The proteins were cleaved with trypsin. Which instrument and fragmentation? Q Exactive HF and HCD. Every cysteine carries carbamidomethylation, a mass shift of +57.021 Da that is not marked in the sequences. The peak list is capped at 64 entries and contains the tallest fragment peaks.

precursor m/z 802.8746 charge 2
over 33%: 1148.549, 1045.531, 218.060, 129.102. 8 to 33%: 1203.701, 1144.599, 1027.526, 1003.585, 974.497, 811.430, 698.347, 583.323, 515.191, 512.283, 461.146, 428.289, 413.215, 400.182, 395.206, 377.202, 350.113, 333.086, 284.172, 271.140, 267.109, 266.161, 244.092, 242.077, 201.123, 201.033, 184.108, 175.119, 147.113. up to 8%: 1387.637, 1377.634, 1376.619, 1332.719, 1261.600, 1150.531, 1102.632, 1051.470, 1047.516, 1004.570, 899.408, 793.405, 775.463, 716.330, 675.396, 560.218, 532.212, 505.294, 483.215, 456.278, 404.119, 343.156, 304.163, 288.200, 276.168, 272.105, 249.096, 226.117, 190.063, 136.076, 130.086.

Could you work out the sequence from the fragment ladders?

The precursor has m/z 802.8746 and charge 2+, which gives a neutral mass of 1603.735 Da.

In the y series, reading runs from the C-terminus and begins at water plus a proton (19.018):
y1 147.113: +128.095 = K
y2 284.172: +137.059 = H
y3 413.215: +129.043 = E
y4 512.283: +99.068 = V
y5 583.323: +71.040 = A
y6 698.347: +115.024 = D
y7 811.430: +113.083 = L/I
y8 974.497: +163.067 = Y
y9 1045.531: +71.034 = A
y10 1144.599: +99.068 = V
Intact peptide (MH+) less the final y ion: 460.14 = a gap of unknown composition

b-ion series, N-terminus onward, starting at 1.007 (a proton):
b2 218.060: +217.053 = a gap consistent with C(+57.02) + G
b3 333.086: +115.026 = D
b4 461.146: +128.060 = Q
b5 560.218: +99.072 = V

Combined: {217.053}DQVAYLDAVEHK. These steps give only the mass of each gap. Leu and Ile weigh the same, so both are written L.

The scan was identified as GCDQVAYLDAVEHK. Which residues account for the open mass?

217.053: GC(+57.02), 217.052 by calculation
Calculated mass 1603.730 Da; observed 1603.735 Da.

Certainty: firm, 99%
Peak assignments: 129.10 = y1-H2O | 130.09 = y1-NH3 | 136.08 = imm. Y | 147.11 = y1 | 190.06 = a2 | 218.06 = b2 | 266.16 = y2-H2O | 284.17 = y2 | 333.09 = b3 | 395.21 = y3-H2O | 413.22 = y3 | 461.15 = b4 | 512.28 = y4 | 560.22 = b5 | 583.32 = y5 | 698.35 = y6 | 811.43 = y7 | 974.50 = y8 | 1027.53 = y9-H2O | 1045.53 = y9 | 1144.60 = y10